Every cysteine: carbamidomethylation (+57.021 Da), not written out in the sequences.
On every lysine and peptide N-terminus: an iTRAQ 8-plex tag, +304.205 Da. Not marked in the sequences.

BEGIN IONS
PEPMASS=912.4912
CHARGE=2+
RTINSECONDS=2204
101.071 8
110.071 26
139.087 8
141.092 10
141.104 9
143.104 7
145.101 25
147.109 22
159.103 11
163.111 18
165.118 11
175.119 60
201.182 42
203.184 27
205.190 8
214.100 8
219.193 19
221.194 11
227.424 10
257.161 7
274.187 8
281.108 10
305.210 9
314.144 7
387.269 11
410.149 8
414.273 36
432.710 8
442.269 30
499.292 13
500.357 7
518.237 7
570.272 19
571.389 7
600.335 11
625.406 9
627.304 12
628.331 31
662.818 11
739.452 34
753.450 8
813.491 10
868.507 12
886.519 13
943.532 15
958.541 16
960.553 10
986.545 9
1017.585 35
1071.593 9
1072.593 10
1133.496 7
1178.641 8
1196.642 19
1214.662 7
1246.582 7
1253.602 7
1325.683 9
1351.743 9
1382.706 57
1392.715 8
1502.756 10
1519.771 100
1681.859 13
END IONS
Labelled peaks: no ion series assigned
Interpretation: not identified
Precursor neutral mass: 1822.968 Da

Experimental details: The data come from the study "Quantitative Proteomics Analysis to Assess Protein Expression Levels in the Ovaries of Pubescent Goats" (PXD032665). Sample source (organism): Capra hircus. Protein cleavage by trypsin. Instrument: Q Exactive HF.